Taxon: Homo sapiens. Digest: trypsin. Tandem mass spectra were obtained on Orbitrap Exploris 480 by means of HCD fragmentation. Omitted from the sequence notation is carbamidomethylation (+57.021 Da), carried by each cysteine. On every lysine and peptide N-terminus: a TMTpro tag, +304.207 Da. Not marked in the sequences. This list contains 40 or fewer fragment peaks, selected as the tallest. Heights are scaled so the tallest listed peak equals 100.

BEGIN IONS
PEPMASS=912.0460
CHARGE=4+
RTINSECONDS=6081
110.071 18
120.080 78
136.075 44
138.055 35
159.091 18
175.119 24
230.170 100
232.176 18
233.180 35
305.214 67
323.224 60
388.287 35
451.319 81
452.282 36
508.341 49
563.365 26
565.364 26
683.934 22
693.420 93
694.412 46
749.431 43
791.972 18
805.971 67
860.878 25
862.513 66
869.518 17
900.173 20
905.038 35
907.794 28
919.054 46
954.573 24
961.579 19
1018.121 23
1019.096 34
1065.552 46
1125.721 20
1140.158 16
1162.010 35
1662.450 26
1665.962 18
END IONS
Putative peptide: FLEQQN(deam)KILLAELEQLKGQGK 0.75; else FLEQQ(deam)NKILLAELEQLKGQGK 0.15; else FLEQ(deam)QNKILLAELEQLKGQGK 0.10
The peaks do not settle the modification site.
Protein match: Vimentin (VIM, P08670)
Fragment annotation, taking the likeliest candidate:
mz,ion
120.080,Imm-F
305.214,intact tag
451.319,y1
452.282,b1
508.341,y2
563.365,y5²⁺
565.364,b2
683.934,y7²⁺
693.420,y4
694.412,b3
749.431,b7²⁺
805.971,b8²⁺
860.878,y15³⁺
862.513,b9²⁺
869.518,y10²⁺
905.038,y11²⁺
907.794,prec-NH3⁴⁺
919.054,b10²⁺
954.573,b11²⁺
961.579,y12²⁺
1018.121,y13²⁺
1019.096,b12²⁺
1065.552,b6
1125.721,y5
1140.158,b14²⁺